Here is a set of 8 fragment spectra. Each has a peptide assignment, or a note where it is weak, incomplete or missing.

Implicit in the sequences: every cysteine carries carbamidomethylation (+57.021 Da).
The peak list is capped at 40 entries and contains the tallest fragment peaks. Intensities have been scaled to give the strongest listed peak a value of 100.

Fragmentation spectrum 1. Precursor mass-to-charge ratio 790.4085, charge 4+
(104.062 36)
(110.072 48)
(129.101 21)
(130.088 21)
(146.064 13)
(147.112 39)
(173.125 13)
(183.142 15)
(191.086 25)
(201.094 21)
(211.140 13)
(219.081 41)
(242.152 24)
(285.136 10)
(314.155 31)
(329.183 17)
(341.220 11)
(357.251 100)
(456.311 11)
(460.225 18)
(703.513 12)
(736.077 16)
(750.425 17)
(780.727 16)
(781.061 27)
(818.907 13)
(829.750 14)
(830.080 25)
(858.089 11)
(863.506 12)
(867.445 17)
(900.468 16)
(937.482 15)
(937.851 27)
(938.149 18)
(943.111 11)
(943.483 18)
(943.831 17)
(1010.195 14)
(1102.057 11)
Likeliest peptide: MSIQVLFHATGVTHYSQGNSHLYMVPLK 0.90
Calculated monoisotopic mass: 3157.5841 Da; Explained intensity: 67%; Precursor neutral mass: 3157.605 Da
Fragment assignments: 357.251 = y3 | 110.072 = imm H | 219.081 = b2 | 147.112 = y1 | 314.155 = b3-H2O | 781.061 = y21(3+)+i | 191.086 = a2 | 830.080 = y22(3+)+i | 242.152 = internal-IQ | 130.088 = y1-NH3 | 129.101 = y1-H2O | 460.225 = b4 | 329.183 = internal-SIQ | 750.425 = y6 | 867.445 = y23(3+) | 900.468 = y24(3+) | 780.727 = y21(3+) | 829.750 = y22(3+) | 863.506 = y7 | 341.220 = internal-IQV | 1102.057 = y20(2+) | 858.089 = b23(3+) | 285.136 = internal-FH

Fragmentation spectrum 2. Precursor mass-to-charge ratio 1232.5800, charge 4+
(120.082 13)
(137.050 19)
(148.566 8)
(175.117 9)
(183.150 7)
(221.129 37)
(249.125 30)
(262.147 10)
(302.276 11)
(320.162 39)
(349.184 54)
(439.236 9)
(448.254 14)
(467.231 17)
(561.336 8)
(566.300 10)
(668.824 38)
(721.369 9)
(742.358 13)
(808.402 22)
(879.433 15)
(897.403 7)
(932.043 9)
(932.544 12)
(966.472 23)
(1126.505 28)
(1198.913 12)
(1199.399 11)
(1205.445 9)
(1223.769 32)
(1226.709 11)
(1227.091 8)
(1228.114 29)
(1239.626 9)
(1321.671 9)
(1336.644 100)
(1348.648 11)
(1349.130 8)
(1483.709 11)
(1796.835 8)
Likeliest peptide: no reliable match
Precursor neutral mass: 4926.291 Da

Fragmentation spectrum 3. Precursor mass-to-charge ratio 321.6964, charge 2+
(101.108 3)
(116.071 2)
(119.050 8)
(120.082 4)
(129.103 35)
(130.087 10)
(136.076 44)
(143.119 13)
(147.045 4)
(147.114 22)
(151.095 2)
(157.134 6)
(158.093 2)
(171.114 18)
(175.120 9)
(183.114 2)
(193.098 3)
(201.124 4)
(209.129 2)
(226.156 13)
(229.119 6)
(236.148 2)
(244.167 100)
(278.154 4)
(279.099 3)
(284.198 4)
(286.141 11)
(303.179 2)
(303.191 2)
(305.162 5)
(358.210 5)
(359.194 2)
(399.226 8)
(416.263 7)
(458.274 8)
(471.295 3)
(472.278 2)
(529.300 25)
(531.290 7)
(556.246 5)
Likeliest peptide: no peptide assigned
Precursor neutral mass: 641.378 Da

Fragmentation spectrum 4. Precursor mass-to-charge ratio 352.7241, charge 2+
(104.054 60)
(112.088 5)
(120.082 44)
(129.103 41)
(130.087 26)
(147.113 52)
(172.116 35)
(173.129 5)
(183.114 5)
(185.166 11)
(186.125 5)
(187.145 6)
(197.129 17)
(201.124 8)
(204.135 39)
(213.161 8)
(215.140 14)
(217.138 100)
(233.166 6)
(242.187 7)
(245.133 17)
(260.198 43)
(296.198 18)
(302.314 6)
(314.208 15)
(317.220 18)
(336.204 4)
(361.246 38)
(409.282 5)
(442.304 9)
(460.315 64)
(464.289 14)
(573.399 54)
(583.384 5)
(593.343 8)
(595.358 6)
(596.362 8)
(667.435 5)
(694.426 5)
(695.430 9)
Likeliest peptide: no confident match
Precursor neutral mass: 703.434 Da

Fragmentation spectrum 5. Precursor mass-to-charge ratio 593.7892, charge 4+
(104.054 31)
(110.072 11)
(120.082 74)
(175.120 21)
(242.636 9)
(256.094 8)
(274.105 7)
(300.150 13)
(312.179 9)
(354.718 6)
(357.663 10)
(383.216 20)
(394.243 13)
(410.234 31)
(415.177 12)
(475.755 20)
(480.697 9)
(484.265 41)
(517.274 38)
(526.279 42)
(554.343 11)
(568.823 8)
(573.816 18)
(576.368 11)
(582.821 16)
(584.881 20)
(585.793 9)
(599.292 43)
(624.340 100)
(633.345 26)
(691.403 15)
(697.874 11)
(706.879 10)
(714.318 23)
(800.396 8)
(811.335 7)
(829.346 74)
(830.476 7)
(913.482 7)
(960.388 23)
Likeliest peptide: unknown
Precursor neutral mass: 2371.128 Da

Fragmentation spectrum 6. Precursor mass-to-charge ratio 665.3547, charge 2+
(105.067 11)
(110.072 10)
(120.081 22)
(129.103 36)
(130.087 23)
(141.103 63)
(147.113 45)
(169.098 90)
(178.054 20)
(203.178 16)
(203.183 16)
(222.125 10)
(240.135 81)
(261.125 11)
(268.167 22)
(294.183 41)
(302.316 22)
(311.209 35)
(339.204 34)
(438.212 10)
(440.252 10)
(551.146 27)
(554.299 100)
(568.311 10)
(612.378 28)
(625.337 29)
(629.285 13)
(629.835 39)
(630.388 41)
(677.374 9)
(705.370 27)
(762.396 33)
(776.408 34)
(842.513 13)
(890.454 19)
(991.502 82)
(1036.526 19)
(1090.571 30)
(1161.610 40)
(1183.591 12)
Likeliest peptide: unidentified
Precursor neutral mass: 1328.695 Da

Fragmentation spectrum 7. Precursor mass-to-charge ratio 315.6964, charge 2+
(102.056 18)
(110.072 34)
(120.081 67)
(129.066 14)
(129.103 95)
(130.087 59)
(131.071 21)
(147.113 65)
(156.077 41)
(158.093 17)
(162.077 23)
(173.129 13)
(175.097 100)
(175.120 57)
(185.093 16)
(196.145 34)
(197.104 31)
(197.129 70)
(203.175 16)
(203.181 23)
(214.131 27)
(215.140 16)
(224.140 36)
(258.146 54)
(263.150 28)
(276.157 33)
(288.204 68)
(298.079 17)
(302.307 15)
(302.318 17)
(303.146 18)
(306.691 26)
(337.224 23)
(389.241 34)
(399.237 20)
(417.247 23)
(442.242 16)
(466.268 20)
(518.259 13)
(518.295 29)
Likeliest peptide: not identified
Precursor neutral mass: 629.378 Da

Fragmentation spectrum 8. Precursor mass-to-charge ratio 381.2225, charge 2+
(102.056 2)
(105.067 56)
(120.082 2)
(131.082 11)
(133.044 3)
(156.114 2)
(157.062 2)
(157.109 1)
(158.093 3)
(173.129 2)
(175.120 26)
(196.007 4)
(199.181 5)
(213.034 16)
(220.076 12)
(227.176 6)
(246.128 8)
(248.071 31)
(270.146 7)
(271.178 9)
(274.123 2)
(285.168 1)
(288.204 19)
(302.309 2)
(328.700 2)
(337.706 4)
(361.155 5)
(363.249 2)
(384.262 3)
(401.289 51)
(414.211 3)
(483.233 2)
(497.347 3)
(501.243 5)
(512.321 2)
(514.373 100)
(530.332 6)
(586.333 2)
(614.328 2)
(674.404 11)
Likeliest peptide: no confident match
Precursor neutral mass: 760.430 Da

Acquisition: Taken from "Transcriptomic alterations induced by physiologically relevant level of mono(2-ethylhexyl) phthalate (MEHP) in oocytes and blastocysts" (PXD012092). The sample was prepared from Bos taurus. The study tests whether a physiologically relevant residual level of MEHP (20 nM) during in vitro maturation of bovine oocytes alters the oocytes and the blastocysts derived from them. The oocytes were matured with or without MEHP for 22 h, and a feasibility proteomic comparison was made on pools of 200 mature oocytes per group (control and MEHP). Pooled oocytes lysed in 8 M urea, reduced, alkylated, trypsin digested, desalted on Oasis HLB; nanoAcquity UPLC with a T3 HSS C18 column and a 155 min gradient; Q Exactive HF, DDA Top20. Recorded for this sample: material: in vitro matured oocytes (pool of 200). The protease used was trypsin.